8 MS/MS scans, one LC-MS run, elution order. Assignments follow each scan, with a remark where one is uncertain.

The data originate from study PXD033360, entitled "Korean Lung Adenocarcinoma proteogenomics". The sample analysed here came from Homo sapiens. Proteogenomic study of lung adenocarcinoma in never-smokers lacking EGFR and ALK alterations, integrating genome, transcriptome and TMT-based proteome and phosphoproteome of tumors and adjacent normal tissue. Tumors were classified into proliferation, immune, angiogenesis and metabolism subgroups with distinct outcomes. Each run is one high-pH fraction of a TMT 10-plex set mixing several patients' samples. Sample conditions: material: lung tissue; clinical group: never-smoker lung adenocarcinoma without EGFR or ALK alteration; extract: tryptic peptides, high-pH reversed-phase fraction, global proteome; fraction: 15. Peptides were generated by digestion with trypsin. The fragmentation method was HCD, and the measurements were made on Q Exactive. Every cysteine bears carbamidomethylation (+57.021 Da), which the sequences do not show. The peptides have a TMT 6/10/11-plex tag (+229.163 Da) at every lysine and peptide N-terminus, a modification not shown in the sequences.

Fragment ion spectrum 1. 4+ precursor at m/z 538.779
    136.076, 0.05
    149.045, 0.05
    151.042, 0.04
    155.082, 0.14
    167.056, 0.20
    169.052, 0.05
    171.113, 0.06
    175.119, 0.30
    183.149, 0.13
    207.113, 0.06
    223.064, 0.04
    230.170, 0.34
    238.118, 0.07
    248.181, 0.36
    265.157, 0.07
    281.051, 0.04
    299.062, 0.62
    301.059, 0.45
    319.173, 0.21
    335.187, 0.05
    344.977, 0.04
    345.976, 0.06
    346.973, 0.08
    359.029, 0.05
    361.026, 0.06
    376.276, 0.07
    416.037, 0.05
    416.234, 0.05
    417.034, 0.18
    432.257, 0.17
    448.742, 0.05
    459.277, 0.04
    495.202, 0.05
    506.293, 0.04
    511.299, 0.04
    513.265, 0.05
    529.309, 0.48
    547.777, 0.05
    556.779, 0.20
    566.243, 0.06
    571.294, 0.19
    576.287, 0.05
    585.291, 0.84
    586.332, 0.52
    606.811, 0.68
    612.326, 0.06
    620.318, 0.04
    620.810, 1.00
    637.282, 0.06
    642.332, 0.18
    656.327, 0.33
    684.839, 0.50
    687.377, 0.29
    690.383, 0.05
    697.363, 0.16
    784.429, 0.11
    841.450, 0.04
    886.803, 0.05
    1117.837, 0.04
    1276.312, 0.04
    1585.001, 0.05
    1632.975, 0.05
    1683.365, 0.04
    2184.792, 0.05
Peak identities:
y1 +R	175.119
y3 +GS	319.173
y4 +I	432.257
y5 +P	529.309
y5²⁺	265.157
y6 +G	586.332
y7 +T	687.377
y8 +P	784.429
y9 +G	841.450
b2 +GE	416.234
b7²⁺	448.742
b8²⁺ +E	513.265
b9²⁺ +S	556.779
b10²⁺ +G	585.291
b11²⁺ +A	620.810
b12²⁺ +A	656.327
b13²⁺ +G	684.839
y5-H2O	511.299
y7-H2O²⁺	335.187
b4-NH3	612.326
b9-H2O²⁺	547.777
b10-H2O²⁺	576.287
int(GP)	155.082
int(IG)	171.113
tag ion	230.170
First choice: GERGPP[Oxidation]GESGAAGPTGPIGSR (moderate, 70%)

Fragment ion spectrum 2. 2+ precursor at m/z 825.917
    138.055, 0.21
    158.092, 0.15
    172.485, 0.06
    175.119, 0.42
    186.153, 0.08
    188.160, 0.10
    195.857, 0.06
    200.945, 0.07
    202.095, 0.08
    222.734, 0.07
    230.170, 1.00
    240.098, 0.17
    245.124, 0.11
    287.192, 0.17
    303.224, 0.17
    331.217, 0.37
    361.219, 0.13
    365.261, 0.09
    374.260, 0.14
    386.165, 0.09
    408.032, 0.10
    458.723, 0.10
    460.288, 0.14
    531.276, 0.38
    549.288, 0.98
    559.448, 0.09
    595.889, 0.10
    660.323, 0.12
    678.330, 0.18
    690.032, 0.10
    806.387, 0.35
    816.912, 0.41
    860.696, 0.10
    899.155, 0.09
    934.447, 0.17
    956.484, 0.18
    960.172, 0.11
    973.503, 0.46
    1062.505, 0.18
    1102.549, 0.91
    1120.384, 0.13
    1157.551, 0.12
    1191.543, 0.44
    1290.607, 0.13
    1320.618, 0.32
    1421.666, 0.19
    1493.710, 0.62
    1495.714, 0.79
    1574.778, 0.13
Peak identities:
y1 +R	175.119
y3 +VS	361.219
y4 +V	460.288
y8	973.503
y9 +E	1102.549
y10 +W[Dioxidation]	1320.618
b1 +T	331.217
b2 +W[Dioxidation]	549.288
b3 +E	678.330
b4 +Q	806.387
b5 +Q	934.447
b6 +Q	1062.505
b7 +E	1191.543
b8 +V	1290.607
y1-NH3	158.092
y2-NH3	245.124
y8-NH3	956.484
b2-H2O	531.276
b3-H2O	660.323
a1	303.224
prec-H2O²⁺	816.912
int(EQQ)	386.165
tag ion	230.170
First choice: TW[Dioxidation]EQQQEVVSR (strong, 90%)
Cleavages seen: 9 of 10 | Species: Homo sapiens

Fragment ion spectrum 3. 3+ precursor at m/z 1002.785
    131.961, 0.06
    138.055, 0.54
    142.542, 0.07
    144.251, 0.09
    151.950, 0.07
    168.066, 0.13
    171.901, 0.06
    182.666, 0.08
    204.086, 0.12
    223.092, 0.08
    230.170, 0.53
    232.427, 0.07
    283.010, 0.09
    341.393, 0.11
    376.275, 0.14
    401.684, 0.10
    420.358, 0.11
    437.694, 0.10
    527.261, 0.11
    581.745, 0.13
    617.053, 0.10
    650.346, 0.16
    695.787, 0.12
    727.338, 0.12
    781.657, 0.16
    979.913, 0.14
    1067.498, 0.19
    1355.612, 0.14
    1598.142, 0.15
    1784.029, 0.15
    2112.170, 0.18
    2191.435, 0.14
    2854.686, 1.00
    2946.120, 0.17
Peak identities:
y1 +K	376.275
y3 +CN	650.346
y7	1067.498
b2 +HC	527.261
b4 +AE	727.338
b5²⁺ +M[Oxidation]	437.694
b8²⁺ +SSN	581.745
b10²⁺ +NN	695.787
tag ion	230.170
First choice: HCAEM[Oxidation]SSNNNFLTWSSNECNK at M+2 (strong, 90%)
Cleavages seen: 8 of 20 | Species: Homo sapiens

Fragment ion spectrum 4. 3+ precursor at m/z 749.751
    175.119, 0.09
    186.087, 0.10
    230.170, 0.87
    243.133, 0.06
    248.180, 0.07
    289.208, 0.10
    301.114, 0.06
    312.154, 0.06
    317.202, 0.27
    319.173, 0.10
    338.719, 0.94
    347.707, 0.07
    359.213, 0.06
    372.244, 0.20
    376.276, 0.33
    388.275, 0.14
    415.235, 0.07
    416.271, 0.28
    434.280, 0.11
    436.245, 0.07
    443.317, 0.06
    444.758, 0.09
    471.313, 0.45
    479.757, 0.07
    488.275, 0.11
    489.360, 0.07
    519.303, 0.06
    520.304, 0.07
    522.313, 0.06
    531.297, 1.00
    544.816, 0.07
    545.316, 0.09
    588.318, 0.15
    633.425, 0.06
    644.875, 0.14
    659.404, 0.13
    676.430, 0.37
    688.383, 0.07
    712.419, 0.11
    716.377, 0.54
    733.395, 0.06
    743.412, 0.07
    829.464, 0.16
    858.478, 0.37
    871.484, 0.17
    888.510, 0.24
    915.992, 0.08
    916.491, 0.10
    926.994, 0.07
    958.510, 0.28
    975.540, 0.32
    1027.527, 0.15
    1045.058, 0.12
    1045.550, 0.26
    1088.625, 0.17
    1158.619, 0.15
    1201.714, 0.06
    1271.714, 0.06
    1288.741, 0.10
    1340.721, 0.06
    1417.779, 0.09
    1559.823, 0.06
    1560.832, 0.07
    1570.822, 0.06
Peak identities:
y1 +K	376.276
y4 +GSR	676.430
y4²⁺	338.719
y6 +PD	888.510
y6²⁺	444.758
y7 +S	975.540
y7²⁺	488.275
y8 +I	1088.625
y8²⁺	544.816
y9 +L	1201.714
y10 +S	1288.741
y10²⁺	644.875
y11 +E	1417.779
y14²⁺ +GQI	858.478
y15²⁺ +N[Deamidated]	915.992
b1 +S	317.202
b2 +V	416.271
b3 +N[Deamidated]	531.297
b4 +G	588.318
b5 +Q	716.377
b6 +I	829.464
b7 +E	958.510
b9 +SL	1158.619
b10 +I	1271.714
b13 +SPD	1570.822
y4-NH3	659.404
y6-NH3	871.484
y6-NH3²⁺	436.245
y7-NH3²⁺	479.757
b8-H2O	1027.527
b11-H2O	1340.721
a1	289.208
a2	388.275
a5	688.383
prec-H2O³⁺	743.412
int(GQ)	186.087
int(IE)	243.133
int(N[Deamidated]GQ)	301.114
tag ion	230.170
y8²⁺ isotope	545.316
y15²⁺ isotope	916.491
First choice: SVN[Deamidated]GQIESLISPDGSRK at M+1 (strong, 90%)
Cleavages seen: 13 of 16 | Species: Homo sapiens

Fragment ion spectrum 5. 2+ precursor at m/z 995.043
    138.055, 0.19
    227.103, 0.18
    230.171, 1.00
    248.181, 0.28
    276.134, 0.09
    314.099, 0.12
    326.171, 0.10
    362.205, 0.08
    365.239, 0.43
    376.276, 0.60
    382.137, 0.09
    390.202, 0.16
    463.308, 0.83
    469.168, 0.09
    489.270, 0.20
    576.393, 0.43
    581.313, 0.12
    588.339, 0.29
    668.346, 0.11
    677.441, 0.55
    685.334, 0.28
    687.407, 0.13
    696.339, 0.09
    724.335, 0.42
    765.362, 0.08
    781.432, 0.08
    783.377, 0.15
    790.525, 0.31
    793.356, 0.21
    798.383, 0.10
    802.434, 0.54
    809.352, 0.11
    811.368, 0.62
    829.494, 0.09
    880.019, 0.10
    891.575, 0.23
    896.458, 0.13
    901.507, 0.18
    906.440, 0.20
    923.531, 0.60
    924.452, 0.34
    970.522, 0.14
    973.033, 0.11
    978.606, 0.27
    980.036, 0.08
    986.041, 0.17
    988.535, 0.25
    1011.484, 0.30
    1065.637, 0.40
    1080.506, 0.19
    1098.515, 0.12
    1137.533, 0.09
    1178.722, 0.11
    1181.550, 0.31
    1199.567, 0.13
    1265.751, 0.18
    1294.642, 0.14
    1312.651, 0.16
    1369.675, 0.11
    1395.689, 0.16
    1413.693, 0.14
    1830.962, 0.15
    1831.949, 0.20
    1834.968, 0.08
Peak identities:
y1 +K	376.276
y2 +S	463.308
y3 +L	576.393
y4 +T	677.441
y5 +L	790.525
y6 +T	891.575
y7 +S	978.606
y8 +S	1065.637
y9 +L	1178.722
y10 +S	1265.751
b4	724.335
b5 +S	811.368
b6 +L	924.452
b7 +S	1011.484
b8 +S	1098.515
b9 +T	1199.567
b10 +L	1312.651
b11 +T	1413.693
b5-H2O	793.356
b6-H2O	906.440
b8-H2O	1080.506
b9-H2O	1181.550
b10-H2O	1294.642
b11-H2O	1395.689
a4	696.339
a5	783.377
a6	896.458
prec-H2O²⁺	986.041
tag ion	230.171
First choice: DS[Formyl]TYSLSSTLTLSK (weak, 50%) or DST[Formyl]YSLSSTLTLSK (very weak, 35%)
The peaks do not settle the modification site.

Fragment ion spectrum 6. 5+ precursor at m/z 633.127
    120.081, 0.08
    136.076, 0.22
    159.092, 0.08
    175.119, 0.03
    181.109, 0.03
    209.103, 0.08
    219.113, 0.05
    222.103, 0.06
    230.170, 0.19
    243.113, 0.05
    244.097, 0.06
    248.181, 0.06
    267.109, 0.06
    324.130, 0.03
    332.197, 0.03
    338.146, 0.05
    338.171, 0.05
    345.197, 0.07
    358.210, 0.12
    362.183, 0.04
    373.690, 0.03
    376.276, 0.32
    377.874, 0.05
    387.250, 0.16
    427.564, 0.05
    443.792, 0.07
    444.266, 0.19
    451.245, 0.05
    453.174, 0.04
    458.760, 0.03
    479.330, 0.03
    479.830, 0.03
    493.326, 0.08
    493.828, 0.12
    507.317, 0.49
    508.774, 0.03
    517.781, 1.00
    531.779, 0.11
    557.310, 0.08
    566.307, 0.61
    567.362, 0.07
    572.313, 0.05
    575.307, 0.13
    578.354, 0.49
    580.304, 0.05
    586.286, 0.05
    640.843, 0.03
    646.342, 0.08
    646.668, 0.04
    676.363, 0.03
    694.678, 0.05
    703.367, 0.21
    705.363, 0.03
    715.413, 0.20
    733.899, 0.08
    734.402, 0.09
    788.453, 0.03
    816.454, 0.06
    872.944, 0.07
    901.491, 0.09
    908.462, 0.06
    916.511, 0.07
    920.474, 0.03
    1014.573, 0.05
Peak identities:
y1 +K	376.276
y2 +M	507.317
y3 +A	578.354
y4 +H	715.413
y4²⁺	358.210
y5 +W	901.491
y5²⁺	451.245
y6 +L	1014.573
y7²⁺ +E	572.313
y8²⁺ +H	640.843
y8³⁺	427.564
y9²⁺ +A	676.363
y13²⁺	920.474
b1 +D	345.197
b2 +V	444.266
b3 +M	575.307
b4 +A	646.342
b5 +G	703.367
b6 +L	816.454
a6	788.453
int(AH-CO)	181.109
int(AH)	209.103
int(HE)	267.109
int(DAH)	324.130
int(AHE)	338.146
int(DAHE)	453.174
int(PPLYD)	586.286
Imm-Y	136.076
Imm-W	159.092
tag ion	230.170
First choice: DVMAGLM[Oxidation]YPPPLYDAHELWHAMK at M+2 (moderate, 75%) or DVMAGLMYP[Oxidation]PPLYDAHELWHAMK at M+2 (very weak, 10%) or DVMAGLMYPP[Oxidation]PLYDAHELWHAMK at M+2 (very weak, 10%)
The peaks do not settle the modification site.
Species: Homo sapiens

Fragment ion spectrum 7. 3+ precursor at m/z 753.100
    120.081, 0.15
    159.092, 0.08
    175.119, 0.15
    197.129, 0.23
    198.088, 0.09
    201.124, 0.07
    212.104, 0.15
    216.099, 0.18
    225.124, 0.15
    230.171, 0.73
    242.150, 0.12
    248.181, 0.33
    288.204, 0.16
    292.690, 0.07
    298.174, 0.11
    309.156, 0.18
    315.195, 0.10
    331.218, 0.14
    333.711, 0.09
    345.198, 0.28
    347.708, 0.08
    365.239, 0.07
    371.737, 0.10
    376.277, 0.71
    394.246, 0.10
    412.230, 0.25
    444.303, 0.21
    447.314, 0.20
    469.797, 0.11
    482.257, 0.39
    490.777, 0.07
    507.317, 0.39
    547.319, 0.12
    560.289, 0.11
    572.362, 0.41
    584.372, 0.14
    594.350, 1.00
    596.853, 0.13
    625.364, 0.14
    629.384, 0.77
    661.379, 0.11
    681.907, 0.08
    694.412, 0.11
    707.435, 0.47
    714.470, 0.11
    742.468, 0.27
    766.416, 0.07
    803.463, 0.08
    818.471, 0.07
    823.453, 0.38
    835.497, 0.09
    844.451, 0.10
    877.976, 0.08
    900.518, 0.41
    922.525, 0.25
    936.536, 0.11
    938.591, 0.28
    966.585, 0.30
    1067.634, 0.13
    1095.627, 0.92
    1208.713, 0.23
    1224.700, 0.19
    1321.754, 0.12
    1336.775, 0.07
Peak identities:
y1 +R	175.119
y2 +L	288.204
y7	803.463
y8 +P	900.518
y11 +PNL	1224.700
y12 +P	1321.754
y12²⁺	661.379
b1 +N[Deamidated]	345.198
b2 +H	482.257
b3²⁺ +L	298.174
b4 +V	694.412
b4²⁺	347.708
b5 +E	823.453
b5²⁺	412.230
b6 +I	936.536
int(PPN)	309.156
tag ion	230.171
First choice: N[Deamidated]HLVEIPPNLPSSLVELR (very strong, 99%)
Cleavages seen: 11 of 17 | Species: Homo sapiens

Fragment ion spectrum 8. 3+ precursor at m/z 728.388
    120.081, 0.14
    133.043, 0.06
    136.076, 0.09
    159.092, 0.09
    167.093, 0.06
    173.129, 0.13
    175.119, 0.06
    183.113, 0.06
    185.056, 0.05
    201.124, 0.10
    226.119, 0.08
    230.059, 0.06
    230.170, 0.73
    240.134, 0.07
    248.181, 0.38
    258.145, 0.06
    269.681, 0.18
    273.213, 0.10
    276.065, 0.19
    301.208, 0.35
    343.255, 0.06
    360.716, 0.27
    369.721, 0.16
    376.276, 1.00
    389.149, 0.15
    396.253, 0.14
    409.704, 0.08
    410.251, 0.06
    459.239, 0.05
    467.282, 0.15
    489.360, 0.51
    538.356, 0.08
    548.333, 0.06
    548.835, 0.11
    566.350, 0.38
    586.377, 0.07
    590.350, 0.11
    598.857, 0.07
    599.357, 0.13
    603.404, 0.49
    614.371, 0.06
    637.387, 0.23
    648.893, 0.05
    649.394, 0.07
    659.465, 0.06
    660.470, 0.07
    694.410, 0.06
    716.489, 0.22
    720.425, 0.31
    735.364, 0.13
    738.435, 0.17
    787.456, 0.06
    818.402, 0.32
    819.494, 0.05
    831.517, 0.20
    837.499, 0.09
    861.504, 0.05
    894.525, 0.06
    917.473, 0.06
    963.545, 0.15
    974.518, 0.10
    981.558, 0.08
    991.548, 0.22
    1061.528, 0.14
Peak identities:
y1 +K	376.276
y2 +L	489.360
y3 +N	603.404
y4 +L	716.489
y5 +D	831.517
y6 +C	991.548
b1 +A	301.208
b5	735.364
y3-NH3	586.377
y6-NH3	974.518
b3-H3PO4	467.282
b4-H3PO4	566.350
b5-H3PO4	637.387
b6-H3PO4	738.435
b6-H2O	818.402
b7-H3PO4	837.499
b7-H2O	917.473
b8-H3PO4	894.525
b9-H3PO4	981.558
b9-H2O	1061.528
a1	273.213
int(TV-CO)	173.129
int(TV-H2O)	183.113
int(TV)	201.124
int(TVG-H2O)	240.134
int(TVG)	258.145
int(CD)	276.065
int(ICD)	389.149
Imm-C(cam)	133.043
tag ion	230.170
First choice: APS[Phospho]VATVGSICDLNLK (very strong, 99%)
Cleavages seen: 8 of 15 | Species: Homo sapiens